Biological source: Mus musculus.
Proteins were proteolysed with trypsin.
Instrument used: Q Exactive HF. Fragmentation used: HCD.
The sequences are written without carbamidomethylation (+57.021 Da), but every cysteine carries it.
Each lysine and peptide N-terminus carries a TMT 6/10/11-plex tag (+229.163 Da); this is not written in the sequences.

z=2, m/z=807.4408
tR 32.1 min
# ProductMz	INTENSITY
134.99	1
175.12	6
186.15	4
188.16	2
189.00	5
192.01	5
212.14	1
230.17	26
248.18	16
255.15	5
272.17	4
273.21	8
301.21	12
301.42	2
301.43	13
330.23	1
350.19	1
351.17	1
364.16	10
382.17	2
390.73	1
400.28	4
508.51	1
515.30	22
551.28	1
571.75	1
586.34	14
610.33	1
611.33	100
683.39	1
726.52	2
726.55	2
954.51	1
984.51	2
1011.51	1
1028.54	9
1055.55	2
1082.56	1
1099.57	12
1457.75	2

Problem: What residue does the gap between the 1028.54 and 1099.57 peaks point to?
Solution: Gap: 71.03 | Match: alanine (A) | Residue mass: 71.04

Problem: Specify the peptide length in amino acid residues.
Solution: It has 14 residues.

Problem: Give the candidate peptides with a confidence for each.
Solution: AVDAPPSSVTSTPR [99%]

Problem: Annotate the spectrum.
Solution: y1 = 175.12; tag ion = 230.17; y2-17 = 255.15; y2 = 272.17; a1 = 273.21; b1 = 301.21; b2 = 400.28; b3 = 515.30; b4 = 586.34; b5 = 683.39; b8 = 954.51; y10-17 = 1011.51; y10 = 1028.54; y11 = 1099.57

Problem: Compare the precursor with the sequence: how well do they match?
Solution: The calculated m/z equals 807.4384; accordingly, the error equals +2.9 ppm.

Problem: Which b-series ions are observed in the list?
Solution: b1, b2, b3, b4, b5 and b8.

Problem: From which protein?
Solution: CAP-Gly domain-containing linker protein 3 (Clip3, B9EHT4), residues 363 to 376.

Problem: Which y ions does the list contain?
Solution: y1, y2, y10 and y11.